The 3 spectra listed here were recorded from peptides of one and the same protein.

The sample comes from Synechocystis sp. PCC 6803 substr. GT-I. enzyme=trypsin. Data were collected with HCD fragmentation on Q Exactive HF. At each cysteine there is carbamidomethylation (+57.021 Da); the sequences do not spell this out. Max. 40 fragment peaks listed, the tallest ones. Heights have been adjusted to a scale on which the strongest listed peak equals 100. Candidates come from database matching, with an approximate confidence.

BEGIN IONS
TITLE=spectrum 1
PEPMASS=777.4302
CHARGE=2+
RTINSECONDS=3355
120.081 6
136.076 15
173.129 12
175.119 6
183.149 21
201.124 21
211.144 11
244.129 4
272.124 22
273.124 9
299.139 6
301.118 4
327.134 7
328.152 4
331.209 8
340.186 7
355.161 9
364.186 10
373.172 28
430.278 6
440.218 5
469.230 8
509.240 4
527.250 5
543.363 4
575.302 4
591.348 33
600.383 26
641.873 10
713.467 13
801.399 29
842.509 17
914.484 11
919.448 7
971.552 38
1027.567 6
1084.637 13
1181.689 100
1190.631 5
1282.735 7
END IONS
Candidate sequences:
1. GDVTPIEEIGLVGVR: 99%
Interpreted peaks: 173.129 internal VT-CO; 175.119 y1; 183.149 internal PI-CO; 201.124 internal VT; 211.144 internal PI; 244.129 a3; 272.124 b3; 331.209 y3; 340.186 internal PIE; 355.161 b4-H2O; 373.172 b4; 430.278 y4; 469.230 internal PIEE; 543.363 y5; 591.348 y11^2+; 600.383 y6; 641.873 y12^2+; 713.467 y7; 842.509 y8; 971.552 y9; 1084.637 y10; 1181.689 y11; 1282.735 y12

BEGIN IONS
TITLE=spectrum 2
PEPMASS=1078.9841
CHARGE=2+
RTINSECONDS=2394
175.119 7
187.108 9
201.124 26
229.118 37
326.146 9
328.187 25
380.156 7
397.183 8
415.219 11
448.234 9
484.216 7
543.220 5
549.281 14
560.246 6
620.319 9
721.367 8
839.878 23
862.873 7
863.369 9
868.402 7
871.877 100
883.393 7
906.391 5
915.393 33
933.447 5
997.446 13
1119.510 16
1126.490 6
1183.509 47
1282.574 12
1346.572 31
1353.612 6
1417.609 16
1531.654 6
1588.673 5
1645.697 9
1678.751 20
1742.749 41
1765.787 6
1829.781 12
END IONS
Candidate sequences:
1. DIVSPGGNAYGEEM(ox)TATCLR: 99%
Interpreted peaks: 175.119 y1; 187.108 internal VS; 201.124 a2; 229.118 b2; 326.146 internal PGGN; 328.187 b3; 397.183 internal PGGNA; 415.219 b4; 448.234 y3; 549.281 y4; 560.246 internal PGGNAY; 620.319 y5; 721.367 y6; 839.878 y16-CH4SO^2+; 862.873 y16-H2O^2+; 863.369 y16-NH3^2+; 868.402 y7; 871.877 y16^2+; 883.393 y17-CH4SO^2+; 906.391 y17-H2O^2+; 915.393 y17^2+; 933.447 y8-CH4SO; 997.446 y8; 1119.510 y10-CH4SO; 1126.490 y9; 1183.509 y10; 1282.574 y11-CH4SO; 1346.572 y11; 1353.612 y12-CH4SO; 1417.609 y12; 1531.654 y13; 1588.673 y14; 1645.697 y15; 1678.751 y16-CH4SO; 1742.749 y16; 1765.787 y17-CH4SO; 1829.781 y17

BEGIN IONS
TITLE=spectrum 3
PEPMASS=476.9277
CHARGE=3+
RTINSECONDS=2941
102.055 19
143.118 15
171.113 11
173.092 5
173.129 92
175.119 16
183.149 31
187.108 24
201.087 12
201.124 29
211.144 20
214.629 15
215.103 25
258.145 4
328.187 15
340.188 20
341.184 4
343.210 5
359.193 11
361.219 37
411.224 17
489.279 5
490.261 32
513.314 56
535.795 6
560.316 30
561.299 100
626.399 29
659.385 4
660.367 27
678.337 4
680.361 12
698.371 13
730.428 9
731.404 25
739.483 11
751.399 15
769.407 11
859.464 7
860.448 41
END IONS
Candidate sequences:
1. SLGTPIEAVAQ(deam)SVR: 98%
Interpreted peaks: 102.055 immonium E; 143.118 internal LG-CO; 171.113 internal LG; 173.092 internal EA-CO; 173.129 a2; 175.119 y1; 183.149 internal PI-CO; 187.108 internal SV; 201.087 internal EA; 201.124 b2; 211.144 internal PI; 258.145 b3; 340.188 internal PIE; 341.184 b4-H2O; 343.210 y3-H2O; 359.193 b4; 361.219 y3; 411.224 internal PIEA; 490.261 y4; 535.795 y10^2+; 561.299 y5; 660.367 y6; 680.361 b7-H2O; 698.371 b7; 731.404 y7; 751.399 b8-H2O; 769.407 b8; 860.448 y8

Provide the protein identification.
Allophycocyanin alpha chain (apcA, Q01951).

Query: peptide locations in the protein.
DIVSPGGNAYGEEMTATCLR (64-83), GDVTPIEEIGLVGVR (99-113), SLGTPIEAVAQSVR (118-131).

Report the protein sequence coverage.
Covered residues: 49/161 (30%).